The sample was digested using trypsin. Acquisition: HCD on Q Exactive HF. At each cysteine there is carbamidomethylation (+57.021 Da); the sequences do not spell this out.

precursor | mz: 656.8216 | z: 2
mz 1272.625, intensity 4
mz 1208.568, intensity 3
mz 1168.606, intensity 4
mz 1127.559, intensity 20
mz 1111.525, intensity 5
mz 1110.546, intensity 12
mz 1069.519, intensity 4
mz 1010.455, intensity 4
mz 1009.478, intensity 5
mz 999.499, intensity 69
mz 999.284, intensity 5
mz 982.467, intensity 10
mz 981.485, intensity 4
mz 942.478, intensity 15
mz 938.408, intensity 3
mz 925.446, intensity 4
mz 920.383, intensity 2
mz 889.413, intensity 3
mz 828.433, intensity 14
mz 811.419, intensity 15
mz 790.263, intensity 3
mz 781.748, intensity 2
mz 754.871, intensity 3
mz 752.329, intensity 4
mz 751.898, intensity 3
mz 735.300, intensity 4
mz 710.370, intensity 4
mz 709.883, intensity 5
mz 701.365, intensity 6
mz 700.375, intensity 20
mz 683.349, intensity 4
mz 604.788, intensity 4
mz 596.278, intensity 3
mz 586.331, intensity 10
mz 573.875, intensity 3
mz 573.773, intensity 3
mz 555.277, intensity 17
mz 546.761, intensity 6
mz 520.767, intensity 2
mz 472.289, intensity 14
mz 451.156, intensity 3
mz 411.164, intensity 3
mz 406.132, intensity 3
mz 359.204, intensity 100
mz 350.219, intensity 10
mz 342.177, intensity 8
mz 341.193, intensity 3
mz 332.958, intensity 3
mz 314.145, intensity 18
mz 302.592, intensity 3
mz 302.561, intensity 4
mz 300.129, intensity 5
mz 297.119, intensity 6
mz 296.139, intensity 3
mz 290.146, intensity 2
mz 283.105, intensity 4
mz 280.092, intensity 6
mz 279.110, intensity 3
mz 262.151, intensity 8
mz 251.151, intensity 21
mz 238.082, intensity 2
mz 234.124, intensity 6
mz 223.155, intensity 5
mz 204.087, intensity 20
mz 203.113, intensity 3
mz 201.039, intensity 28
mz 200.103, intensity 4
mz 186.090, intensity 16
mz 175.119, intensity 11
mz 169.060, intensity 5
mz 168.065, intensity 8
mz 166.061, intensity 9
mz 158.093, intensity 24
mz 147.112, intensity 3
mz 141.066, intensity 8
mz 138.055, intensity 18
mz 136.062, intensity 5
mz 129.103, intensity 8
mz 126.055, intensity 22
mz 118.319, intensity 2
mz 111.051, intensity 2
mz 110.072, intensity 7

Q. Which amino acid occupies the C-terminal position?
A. Arginine (R).

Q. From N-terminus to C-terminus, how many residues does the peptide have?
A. Peptide length = 12 residues.

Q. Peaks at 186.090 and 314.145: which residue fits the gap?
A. Here the gap is 128.055, a match for glutamine (Q) with its residue mass of 128.059.

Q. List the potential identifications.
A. NAQGNQNNLPSR (prob. 0.99)

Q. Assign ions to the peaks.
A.
- 158.093: a2
- 169.060: b2-NH3
- 175.119: y1
- 186.090: b2
- 200.103: internal AQ
- 262.151: y2
- 296.139: b3-H2O
- 297.119: b3-NH3
- 300.129: internal QGN
- 314.145: b3
- 341.193: y3-H2O
- 342.177: y3-NH3
- 359.204: y3
- 472.289: y4
- 555.277: y10-H2O(2+)
- 586.331: y5
- 683.349: y6-NH3
- 700.375: y6
- 828.433: y7
- 925.446: y8-NH3
- 942.478: y8
- 981.485: y9-H2O
- 982.467: y9-NH3
- 999.499: y9
- 1127.559: y10

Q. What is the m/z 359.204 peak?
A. m/z 359.204 is due to y3, that is, the last 3 residues (PSR), charge 1+.

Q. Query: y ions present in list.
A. y1, y2, y3, y4, y5, y6, y7, y8, y9 and y10.

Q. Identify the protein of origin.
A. Nipped-B protein (GEV33_009693, A0A8J6HFA6), residues 2573 to 2584.

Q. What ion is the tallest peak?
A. The peak at m/z 359.204 belongs to y3, i.e. the last 3 residues (PSR), charge 1+.